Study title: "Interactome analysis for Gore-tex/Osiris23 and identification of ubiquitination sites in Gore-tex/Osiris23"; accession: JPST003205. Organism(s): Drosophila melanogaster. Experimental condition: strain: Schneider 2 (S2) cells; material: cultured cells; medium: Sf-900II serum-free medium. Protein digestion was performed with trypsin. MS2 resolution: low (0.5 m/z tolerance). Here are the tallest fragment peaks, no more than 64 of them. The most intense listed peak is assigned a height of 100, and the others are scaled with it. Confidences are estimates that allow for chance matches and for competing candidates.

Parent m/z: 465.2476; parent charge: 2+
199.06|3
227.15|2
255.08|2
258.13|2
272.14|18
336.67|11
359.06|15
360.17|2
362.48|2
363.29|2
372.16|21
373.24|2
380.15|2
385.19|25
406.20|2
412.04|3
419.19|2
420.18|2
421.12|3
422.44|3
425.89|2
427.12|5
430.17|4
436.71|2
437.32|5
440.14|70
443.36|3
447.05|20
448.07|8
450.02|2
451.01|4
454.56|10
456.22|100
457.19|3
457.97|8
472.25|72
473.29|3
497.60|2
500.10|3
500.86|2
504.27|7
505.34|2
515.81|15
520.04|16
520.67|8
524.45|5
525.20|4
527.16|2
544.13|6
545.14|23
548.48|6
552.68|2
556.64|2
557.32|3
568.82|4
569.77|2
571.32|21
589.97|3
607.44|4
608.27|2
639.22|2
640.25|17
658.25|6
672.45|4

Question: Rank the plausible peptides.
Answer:
1. NMLDAIPR, probability 90%

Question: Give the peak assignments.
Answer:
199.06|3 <?>
227.15|2 <?>
255.08|2 <?>
258.13|2 <?>
272.14|18 <y2+>
336.67|11 <?>
359.06|15 <b3+>
360.17|2 <b3+ isotope>
362.48|2 <?>
363.29|2 <?>
372.16|21 <?>
373.24|2 <?>
380.15|2 <?>
385.19|25 <y3+>
406.20|2 <?>
412.04|3 <?>
419.19|2 <?>
420.18|2 <?>
421.12|3 <?>
422.44|3 <?>
425.89|2 <?>
427.12|5 <?>
430.17|4 <?>
436.71|2 <?>
437.32|5 <?>
440.14|70 <?>
443.36|3 <?>
447.05|20 <?>
448.07|8 <?>
450.02|2 <?>
451.01|4 <?>
454.56|10 <?>
456.22|100 <?>
457.19|3 <?>
457.97|8 <?>
472.25|72 <?>
473.29|3 <?>
497.60|2 <?>
500.10|3 <?>
500.86|2 <?>
504.27|7 <?>
505.34|2 <?>
515.81|15 <?>
520.04|16 <?>
520.67|8 <?>
524.45|5 <?>
525.20|4 <?>
527.16|2 <b5-H2O+>
544.13|6 <?>
545.14|23 <b5+>
548.48|6 <?>
552.68|2 <?>
556.64|2 <?>
557.32|3 <?>
568.82|4 <?>
569.77|2 <?>
571.32|21 <y5+>
589.97|3 <?>
607.44|4 <?>
608.27|2 <?>
639.22|2 <?>
640.25|17 <b6-H2O+>
658.25|6 <b6+>
672.45|4 <?>

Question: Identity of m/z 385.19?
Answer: The identity of the m/z 385.19 peak is y3+: the last 3 residues (IPR), charge 1+.

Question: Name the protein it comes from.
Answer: Sponge, isoform E (spg, Q9VAS8), residues 806 to 813.

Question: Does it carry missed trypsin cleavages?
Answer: None.

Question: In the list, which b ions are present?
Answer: b3, b5 and b6.